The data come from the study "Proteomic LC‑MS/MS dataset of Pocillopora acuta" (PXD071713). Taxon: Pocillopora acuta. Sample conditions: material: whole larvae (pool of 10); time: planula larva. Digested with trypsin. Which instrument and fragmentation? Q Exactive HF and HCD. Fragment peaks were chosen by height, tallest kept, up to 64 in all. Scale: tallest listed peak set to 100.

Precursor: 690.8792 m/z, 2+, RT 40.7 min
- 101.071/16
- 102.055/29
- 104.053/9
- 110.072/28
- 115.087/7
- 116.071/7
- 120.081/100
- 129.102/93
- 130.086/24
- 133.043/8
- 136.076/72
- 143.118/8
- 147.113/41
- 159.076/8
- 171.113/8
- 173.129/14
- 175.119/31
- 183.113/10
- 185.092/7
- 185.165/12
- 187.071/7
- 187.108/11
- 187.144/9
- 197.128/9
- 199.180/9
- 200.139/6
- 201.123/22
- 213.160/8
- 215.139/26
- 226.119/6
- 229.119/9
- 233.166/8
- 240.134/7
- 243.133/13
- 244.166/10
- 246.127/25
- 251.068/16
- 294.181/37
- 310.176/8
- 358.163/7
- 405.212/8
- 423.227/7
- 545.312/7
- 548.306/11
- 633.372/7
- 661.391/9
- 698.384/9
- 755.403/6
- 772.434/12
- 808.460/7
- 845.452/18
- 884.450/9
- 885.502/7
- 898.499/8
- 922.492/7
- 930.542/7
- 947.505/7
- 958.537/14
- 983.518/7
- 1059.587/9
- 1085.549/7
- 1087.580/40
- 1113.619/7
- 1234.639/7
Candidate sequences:
  DALRLEFIEFK (0.99)
PTMs: none; Chemical formula: C65H101N15O18; Theoretical neutral mass: 1379.7449 Da; Backbone bonds with an ion: 7 of 10; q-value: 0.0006; Observed mass: 1379.744 Da
Interpreted peaks: 102.055 E immonium | 120.081 F immonium | 129.102 y1-H2O | 130.086 y1-NH3 | 147.113 y1 | 159.076 a2 | 187.071 b2 | 294.181 y2 | 405.212 y3-H2O | 423.227 y3 | 633.372 y10²⁺ | 698.384 b6 | 845.452 b7 | 930.542 a8 | 958.537 b8 | 1059.587 a9 | 1087.580 b9 | 1234.639 b10